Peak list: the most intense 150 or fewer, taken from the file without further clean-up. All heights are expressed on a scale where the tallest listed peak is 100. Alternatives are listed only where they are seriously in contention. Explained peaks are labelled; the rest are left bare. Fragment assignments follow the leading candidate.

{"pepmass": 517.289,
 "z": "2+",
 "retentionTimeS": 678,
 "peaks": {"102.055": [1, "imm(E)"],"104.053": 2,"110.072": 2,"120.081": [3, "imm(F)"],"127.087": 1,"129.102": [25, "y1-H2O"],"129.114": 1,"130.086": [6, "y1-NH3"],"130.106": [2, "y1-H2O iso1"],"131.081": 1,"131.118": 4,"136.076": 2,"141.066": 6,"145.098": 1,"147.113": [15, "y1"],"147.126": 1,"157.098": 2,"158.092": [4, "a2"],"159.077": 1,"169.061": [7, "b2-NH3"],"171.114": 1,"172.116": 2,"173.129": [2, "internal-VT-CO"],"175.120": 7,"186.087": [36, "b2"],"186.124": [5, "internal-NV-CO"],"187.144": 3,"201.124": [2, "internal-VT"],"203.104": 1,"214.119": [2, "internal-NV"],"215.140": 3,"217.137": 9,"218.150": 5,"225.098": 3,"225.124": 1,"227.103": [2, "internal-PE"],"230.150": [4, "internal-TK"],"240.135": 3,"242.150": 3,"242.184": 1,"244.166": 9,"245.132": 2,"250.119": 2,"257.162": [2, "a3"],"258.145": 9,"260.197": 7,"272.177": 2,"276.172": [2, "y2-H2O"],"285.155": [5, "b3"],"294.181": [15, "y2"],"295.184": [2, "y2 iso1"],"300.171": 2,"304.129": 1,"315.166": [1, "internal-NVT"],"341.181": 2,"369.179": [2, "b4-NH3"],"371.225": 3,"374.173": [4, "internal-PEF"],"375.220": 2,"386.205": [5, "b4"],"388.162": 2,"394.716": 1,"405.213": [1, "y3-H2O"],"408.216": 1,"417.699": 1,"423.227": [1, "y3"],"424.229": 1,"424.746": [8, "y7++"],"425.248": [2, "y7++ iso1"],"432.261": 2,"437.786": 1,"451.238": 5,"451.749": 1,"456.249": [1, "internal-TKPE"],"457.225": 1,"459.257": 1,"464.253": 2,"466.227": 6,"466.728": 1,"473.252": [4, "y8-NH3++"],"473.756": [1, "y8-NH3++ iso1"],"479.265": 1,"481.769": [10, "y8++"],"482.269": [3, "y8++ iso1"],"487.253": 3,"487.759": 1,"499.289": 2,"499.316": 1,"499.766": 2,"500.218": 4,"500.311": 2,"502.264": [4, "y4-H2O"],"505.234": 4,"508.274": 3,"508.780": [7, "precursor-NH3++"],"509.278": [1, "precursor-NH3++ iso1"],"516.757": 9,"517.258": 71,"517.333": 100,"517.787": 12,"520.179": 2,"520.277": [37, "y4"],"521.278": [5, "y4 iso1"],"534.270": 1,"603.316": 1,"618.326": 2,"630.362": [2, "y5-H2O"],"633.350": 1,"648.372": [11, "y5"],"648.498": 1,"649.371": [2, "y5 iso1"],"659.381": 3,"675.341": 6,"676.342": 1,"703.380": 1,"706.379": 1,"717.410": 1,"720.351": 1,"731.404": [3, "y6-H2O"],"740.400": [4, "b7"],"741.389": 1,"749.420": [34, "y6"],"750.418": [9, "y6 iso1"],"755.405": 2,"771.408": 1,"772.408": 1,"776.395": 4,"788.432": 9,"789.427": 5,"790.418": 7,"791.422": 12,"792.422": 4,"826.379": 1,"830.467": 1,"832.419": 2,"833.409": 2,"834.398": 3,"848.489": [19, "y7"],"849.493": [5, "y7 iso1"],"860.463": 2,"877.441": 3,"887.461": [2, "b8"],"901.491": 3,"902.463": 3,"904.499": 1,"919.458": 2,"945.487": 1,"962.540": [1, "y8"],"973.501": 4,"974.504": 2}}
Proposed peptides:
1. ANVTKPEFK - 99%
Modifications: none
Calculated monoisotopic mass: 1032.5604 Da
Matched intensity: 43%
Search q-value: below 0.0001
Protein match: Aldehyde Dehydrogenase (Celly_1449, F0RIE5)
Residues: 2-10
Taxon: Cellulophaga lytica
Order not shown by the fragments: none

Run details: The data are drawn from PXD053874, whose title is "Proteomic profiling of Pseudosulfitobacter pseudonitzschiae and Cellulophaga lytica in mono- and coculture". Species listed for the study: Cellulophaga lytica and Pseudosulfitobacter pseudonitzschiae. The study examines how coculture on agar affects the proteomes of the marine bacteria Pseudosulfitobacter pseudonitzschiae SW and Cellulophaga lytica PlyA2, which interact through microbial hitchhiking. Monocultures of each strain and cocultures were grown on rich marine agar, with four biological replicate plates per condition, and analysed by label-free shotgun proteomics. Cells harvested from RMAR agar plates, lysed in SDS/DTT buffer by sonication, digested using protein aggregation capture on microparticles; nano-LC (nLC1000) Orbitrap Exploris 480 data-dependent MS/MS, label-free quantification with MaxQuant. Conditions of this sample: material: cells from agar colonies; medium: RMAR agar (1.2% agar). Digestion of the proteins employed trypsin. How were the spectra acquired? On Orbitrap Exploris 480, using HCD.